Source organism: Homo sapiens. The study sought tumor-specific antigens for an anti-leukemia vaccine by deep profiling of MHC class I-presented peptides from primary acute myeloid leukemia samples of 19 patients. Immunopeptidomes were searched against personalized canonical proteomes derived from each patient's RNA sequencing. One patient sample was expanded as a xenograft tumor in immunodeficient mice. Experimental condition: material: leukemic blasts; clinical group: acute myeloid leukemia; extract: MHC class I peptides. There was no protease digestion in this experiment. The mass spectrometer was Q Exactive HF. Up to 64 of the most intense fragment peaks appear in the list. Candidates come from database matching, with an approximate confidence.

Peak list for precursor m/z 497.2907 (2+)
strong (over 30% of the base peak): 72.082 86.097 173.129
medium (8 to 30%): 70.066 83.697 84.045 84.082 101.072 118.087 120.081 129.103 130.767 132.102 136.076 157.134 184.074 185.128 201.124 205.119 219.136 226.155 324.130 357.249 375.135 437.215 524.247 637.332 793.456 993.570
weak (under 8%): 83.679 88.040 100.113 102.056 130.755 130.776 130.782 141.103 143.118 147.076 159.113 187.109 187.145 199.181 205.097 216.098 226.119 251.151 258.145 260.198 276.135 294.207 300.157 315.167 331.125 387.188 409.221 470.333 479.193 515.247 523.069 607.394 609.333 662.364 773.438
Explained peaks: 132.10 -> y1; 260.20 -> y2; 357.25 -> y3; 470.33 -> y4; 607.39 -> y5; 793.46 -> y7; 201.12 -> b2; 258.15 -> b3; 387.19 -> b4; 524.25 -> b5; 637.33 -> b6; 173.13 -> a2; 609.33 -> a6; 993.57 -> prec; 226.16 -> internal PK; 251.15 -> internal HL; 300.16 -> internal LGE; 324.13 -> internal GEH; 437.22 -> internal LGEH; 70.07 -> imm(P); 84.05 -> imm(E-H2O); 84.08 -> imm(K-NH3); 86.10 -> imm(L/I); 102.06 -> imm(E)
Match: SLGEHLPKI - 99%
Modified residues: none; Calculated mass: 992.5655 Da; Precursor error: +1.4 ppm; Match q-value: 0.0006; Protein match: Lymphocyte cytosolic protein 2 (LCP2, Q13094); Position in protein: 274-282; Measured neutral mass: 992.567 Da; Order not shown by the fragments: S1-L2